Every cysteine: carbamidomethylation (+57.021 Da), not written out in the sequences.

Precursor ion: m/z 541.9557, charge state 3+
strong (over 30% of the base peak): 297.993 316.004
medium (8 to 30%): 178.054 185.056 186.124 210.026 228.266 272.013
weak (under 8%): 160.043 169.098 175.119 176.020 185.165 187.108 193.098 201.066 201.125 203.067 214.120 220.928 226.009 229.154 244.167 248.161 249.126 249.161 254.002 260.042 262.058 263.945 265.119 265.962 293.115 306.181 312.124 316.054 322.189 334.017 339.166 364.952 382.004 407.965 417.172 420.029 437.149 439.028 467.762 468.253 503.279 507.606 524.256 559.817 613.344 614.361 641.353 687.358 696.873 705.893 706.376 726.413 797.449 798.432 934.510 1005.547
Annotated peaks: 248.161 -> y2 +TK, 726.413 -> y6, 797.449 -> y7 +A, 934.510 -> y8 +H, 467.762 -> y8²⁺, 1005.547 -> y9 +A, 503.279 -> y9²⁺, 559.817 -> y10²⁺ +L, 641.353 -> y11²⁺ +Y, 214.120 -> b2 +NV, 696.873 -> y12-H2O²⁺, 186.124 -> a2
Possible identities:
  NVEYLAHAIHEVTK [highly likely, 90%]
Mods: none; Formula: C73H114N20O22; Calculated mass: 1622.8417 Da; Mass error: +2.2 ppm; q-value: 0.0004; Protein match: Aspartate aminotransferase (DBV15_08027, A0A4S2L014); Protein positions: 927-940; Measured neutral mass: 1622.845 Da

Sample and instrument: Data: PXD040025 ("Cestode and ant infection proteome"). The sample derives from Temnothorax nylanderi. Protease: trypsin. For these measurements the instrument was Q Exactive HF and fragmentation was done by HCD.